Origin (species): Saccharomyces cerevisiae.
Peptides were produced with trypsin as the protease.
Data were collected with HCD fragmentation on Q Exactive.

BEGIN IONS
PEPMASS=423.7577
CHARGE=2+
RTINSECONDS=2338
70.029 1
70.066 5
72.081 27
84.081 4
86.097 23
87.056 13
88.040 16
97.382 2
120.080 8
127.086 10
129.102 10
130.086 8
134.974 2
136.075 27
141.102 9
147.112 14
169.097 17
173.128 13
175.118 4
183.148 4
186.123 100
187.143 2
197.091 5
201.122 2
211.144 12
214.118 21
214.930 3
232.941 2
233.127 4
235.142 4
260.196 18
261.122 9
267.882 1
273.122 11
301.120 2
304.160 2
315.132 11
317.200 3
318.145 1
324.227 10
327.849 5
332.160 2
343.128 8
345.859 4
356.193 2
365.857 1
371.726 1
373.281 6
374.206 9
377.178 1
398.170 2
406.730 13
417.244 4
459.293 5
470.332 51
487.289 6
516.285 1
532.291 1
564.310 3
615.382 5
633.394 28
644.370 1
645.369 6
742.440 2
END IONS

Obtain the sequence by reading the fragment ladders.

Precursor at m/z 423.7577 and 2+, hence neutral mass 845.501 Da.

y ions read from the C-terminal end; the starting point is water plus a proton (19.018):
y1 147.112: +128.094 = K
y2 260.196: +113.084 = L/I
y3 373.281: +113.085 = L/I
y4 470.332: +97.051 = P
y5 633.394: +163.062 = Y
Mass difference, last y ion to MH+: 213.11 = a gap that may be G + R, or N + V (this step gives no order)

b-ion ladder, read starting at the N-terminus, from a single proton (1.007):
b2 214.118: +213.111 = a gap that may be G + R, or N + V (this step gives no order)
b3 377.178: +163.060 = Y

Reading, N- to C-terminus: [213.111 Da]YPLLK (unresolved stretches are given as masses). L is written for L/I.

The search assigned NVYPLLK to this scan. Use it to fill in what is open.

NV accounts for the 213.111 gap (calc. 213.111).
Peptide mass: 845.501 Da (calculated).

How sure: firm, 99%
Identified fragments:
| m/z | ion |
|---|---|
| 70.066 | imm(P) |
| 72.081 | imm(V) |
| 84.081 | imm(K-NH3) |
| 86.097 | imm(L/I) |
| 87.056 | a1+ |
| 129.102 | y1-H2O+ |
| 130.086 | y1-NH3+ |
| 136.075 | imm(Y) |
| 147.112 | y1+ |
| 183.148 | internal-PL-CO |
| 186.123 | a2+ |
| 197.091 | b2-NH3+ |
| 211.144 | internal-PL |
| 214.118 | b2+ |
| 233.127 | internal-YP-CO |
| 260.196 | y2+ |
| 261.122 | internal-YP |
| 317.200 | y5++ |
| 324.227 | internal-PLL |
| 373.281 | y3+ |
| 374.206 | internal-YPL |
| 377.178 | b3+ |
| 470.332 | y4+ |
| 487.289 | internal-YPLL |
| 633.394 | y5+ |